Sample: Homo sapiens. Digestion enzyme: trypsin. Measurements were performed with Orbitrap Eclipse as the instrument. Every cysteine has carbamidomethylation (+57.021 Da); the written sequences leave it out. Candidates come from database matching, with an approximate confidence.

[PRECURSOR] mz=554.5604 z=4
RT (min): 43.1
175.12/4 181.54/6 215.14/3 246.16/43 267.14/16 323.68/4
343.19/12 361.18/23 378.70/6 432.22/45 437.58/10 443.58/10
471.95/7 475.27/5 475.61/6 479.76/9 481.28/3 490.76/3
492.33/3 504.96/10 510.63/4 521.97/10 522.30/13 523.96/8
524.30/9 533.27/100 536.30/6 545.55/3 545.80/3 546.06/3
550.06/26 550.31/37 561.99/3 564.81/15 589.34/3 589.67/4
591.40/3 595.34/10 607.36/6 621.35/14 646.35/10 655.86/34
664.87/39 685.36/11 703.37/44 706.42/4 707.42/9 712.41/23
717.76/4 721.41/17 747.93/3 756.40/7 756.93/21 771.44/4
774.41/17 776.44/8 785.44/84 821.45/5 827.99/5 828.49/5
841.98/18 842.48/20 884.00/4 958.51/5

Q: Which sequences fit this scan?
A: {"KILHVDN[+0.9840]HIGISIAGLTADAR": 0.98}

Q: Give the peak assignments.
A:
m/z 175.12: y1
m/z 246.16: y2
m/z 361.18: y3
m/z 432.22: y4
m/z 533.27: y5
m/z 267.14: y5++
m/z 646.35: y6
m/z 323.68: y6++
m/z 703.37: y7
m/z 774.41: y8
m/z 492.33: b4
m/z 591.40: b5
m/z 706.42: b6
m/z 821.45: b7
m/z 958.51: b8
m/z 479.76: b8++
m/z 536.30: b9++
m/z 564.81: b10++
m/z 621.35: b11++
m/z 664.87: b12++
m/z 443.58: b12+++
m/z 721.41: b13++
m/z 481.28: b13+++
m/z 756.93: b14++
m/z 504.96: b14+++
m/z 785.44: b15++
m/z 523.96: b15+++
m/z 841.98: b16++
m/z 595.34: b17+++
m/z 685.36: y7-H2O
m/z 343.19: y7-H2O++
m/z 756.40: y8-H2O
m/z 378.70: y8-H2O++
m/z 655.86: b12-H2O++
m/z 712.41: b13-H2O++
m/z 747.93: b14-H2O++
m/z 776.44: b15-H2O++
m/z 550.06: parent-H2O++++
m/z 550.31: parent-NH3++++
m/z 215.14: internal LT
m/z 524.30: b15+++ isotope
m/z 842.48: b16++ isotope

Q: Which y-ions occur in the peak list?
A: y1, y2, y3, y4, y5, y6, y7 and y8.

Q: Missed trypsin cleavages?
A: The peptide has 1, after K1.

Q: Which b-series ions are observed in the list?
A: b4, b5, b6, b7, b8, b9, b10, b11, b12, b13, b14, b15, b16 and b17.

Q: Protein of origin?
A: Proteasome subunit alpha type-1 (PSMA1, P25786), residues 62 to 82.